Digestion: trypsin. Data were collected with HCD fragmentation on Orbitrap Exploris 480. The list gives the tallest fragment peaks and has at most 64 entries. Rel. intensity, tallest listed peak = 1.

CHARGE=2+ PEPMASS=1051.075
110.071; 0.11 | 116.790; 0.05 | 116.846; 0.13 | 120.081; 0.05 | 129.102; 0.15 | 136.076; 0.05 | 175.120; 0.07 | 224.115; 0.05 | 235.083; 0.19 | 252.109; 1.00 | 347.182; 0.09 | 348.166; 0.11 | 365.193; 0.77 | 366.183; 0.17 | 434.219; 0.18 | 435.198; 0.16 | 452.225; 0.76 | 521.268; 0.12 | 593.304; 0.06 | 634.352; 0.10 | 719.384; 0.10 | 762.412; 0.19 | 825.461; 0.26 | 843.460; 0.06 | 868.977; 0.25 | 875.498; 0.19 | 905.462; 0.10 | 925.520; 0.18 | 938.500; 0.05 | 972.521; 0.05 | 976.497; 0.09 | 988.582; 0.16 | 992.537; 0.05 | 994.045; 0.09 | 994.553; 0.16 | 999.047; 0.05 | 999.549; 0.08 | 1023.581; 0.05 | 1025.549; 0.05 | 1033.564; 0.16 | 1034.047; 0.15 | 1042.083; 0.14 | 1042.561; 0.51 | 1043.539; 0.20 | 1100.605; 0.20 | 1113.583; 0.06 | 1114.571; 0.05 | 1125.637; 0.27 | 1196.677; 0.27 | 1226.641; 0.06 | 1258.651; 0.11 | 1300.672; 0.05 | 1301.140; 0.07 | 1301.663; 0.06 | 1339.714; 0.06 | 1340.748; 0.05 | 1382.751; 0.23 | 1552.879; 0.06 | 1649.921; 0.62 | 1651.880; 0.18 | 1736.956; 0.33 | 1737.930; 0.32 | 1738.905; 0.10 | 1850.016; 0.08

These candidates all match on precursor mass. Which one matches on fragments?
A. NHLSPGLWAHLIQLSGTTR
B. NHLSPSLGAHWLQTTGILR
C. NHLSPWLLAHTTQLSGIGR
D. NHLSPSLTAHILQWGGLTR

NHLSPGLWAHLIQLSGTTR (A).

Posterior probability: 99%
Fragment ions: 252.109 b2, 365.193 b3, 452.225 b4, 1649.921 y15, 1042.561 parent-NH3++, 1736.956 y16, 1196.677 y11, 1125.637 y10, 825.461 y15++, 868.977 y16++, 1382.751 y12, 762.412 y7, 235.083 b2-NH3, 875.498 y8, 925.520 y17++, 434.219 b4-H2O, 994.553 y18++ 13C, 435.198 b4-NH3, 988.582 y9, 521.268 y5, 348.166 b3-NH3, 110.071 Imm-H, 719.384 b7, 905.462 b8, 634.352 y6, 347.182 b3-H2O, 994.045 y18++, 976.497 b9, 1850.016 y17, 175.120 y1, 1552.879 y14, 1339.714 b12, 1226.641 b11, 224.115 a2